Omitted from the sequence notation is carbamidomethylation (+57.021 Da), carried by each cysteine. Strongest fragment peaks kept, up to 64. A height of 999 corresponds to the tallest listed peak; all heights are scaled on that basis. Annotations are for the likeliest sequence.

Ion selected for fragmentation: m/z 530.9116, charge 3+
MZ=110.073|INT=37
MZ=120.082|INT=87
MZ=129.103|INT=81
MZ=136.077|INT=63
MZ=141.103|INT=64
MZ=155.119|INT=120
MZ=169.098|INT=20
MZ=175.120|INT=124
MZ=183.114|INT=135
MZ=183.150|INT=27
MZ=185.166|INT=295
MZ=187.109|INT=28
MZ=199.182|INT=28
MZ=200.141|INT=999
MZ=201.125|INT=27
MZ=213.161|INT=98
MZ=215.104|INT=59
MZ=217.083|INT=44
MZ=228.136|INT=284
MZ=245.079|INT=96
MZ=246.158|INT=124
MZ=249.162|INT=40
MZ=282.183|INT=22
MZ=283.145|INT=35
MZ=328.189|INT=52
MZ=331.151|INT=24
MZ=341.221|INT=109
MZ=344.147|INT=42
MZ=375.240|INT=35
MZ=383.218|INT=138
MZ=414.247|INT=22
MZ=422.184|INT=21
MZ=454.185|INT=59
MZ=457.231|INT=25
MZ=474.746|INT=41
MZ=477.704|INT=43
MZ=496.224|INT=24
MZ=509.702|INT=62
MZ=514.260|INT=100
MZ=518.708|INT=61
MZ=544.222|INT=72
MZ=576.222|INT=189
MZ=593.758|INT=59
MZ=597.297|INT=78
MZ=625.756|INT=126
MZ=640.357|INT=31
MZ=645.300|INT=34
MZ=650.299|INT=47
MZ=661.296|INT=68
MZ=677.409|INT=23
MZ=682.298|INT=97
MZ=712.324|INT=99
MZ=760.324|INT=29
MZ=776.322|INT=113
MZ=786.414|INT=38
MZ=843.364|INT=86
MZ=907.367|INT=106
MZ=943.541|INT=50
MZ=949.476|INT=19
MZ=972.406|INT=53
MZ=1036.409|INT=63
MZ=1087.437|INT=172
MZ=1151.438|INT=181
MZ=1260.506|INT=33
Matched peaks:
175.120	y1
246.158	y2
383.218	y3
514.260	y4
661.296	y5
331.151	y5²⁺
776.322	y6
907.367	y7
454.185	y7²⁺
1036.409	y8
518.708	y8²⁺
1151.438	y9
576.222	y9²⁺
625.756	y10²⁺
682.298	y11²⁺
228.136	b2
341.221	b3
597.297	y5-CH4SO
712.324	y6-CH4SO
843.364	y7-CH4SO
422.184	y7-CH4SO²⁺
972.406	y8-CH4SO
509.702	y8-H2O²⁺
1087.437	y9-CH4SO
544.222	y9-CH4SO²⁺
593.758	y10-CH4SO²⁺
650.299	y11-CH4SO²⁺
200.141	a2
185.166	internal-LV-CO
187.109	internal-VD-CO
213.161	internal-LV
215.104	internal-VD
217.083	internal-DE-CO
245.079	internal-DE
328.189	internal-LVD
344.147	internal-VDE
457.231	internal-LVDE
110.073	imm(H)
Peptide matches:
1) NILVDEMDM[Oxidation]MHAR, probability 95%
Modified residues: oxidation on M9; Calculated mass: 1589.7000 Da; Precursor error: +8.1 ppm; Share of listed intensity explained: 79%; From protein: IQ domain-containing protein N (IQCN, Q9H0B3); Protein positions: 93-105

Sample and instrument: Taxonomy: Homo sapiens. Digested with trypsin. MS/MS fragmentation: HCD.